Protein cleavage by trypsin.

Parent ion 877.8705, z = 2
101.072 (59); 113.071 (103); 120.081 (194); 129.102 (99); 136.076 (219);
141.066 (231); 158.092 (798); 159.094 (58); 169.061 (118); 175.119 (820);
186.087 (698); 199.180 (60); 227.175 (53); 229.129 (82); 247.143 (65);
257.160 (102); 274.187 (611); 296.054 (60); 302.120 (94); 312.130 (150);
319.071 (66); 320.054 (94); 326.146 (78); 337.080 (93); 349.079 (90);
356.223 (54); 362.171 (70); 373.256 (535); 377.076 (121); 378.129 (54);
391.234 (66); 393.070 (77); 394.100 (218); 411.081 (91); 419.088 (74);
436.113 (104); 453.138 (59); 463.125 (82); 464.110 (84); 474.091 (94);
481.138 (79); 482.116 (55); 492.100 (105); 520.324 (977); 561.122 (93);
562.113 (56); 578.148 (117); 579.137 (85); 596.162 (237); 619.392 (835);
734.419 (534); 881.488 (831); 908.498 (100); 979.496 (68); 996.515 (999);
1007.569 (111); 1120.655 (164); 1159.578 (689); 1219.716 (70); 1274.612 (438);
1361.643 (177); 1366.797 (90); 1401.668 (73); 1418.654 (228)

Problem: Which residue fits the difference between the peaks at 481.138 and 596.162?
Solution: The spacing of 115.024 matches aspartate (D), whose residue mass is 115.027.

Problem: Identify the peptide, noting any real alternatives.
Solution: NAC(+47.98)GSDYDFDVFVVR
Reliability: 0.90
Competing matches: none close

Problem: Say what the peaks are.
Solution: 120.081 -> imm. F, 136.076 -> imm. Y, 158.092 -> a2, 159.094 -> a2 iso1, 169.061 -> b2-NH3, 175.119 -> y1, 186.087 -> b2, 247.143 -> VF internal, 257.160 -> y2-NH3, 274.187 -> y2, 296.054 -> C(+47.98)GS internal, 319.071 -> b3-H2O, 320.054 -> b3-NH3, 337.080 -> b3, 362.171 -> FDV internal, 373.256 -> y3, 377.076 -> b4-NH3, 378.129 -> DFD internal, 394.100 -> b4, 411.081 -> C(+47.98)GSD internal, 453.138 -> a5, 463.125 -> b5-H2O, 464.110 -> b5-NH3, 481.138 -> b5, 520.324 -> y4, 578.148 -> b6-H2O, 579.137 -> b6-NH3, 596.162 -> b6, 619.392 -> y5, 734.419 -> y6, 881.488 -> y7, 979.496 -> y8-NH3, 996.515 -> y8, 1159.578 -> y9, 1274.612 -> y10, 1361.643 -> y11, 1418.654 -> y12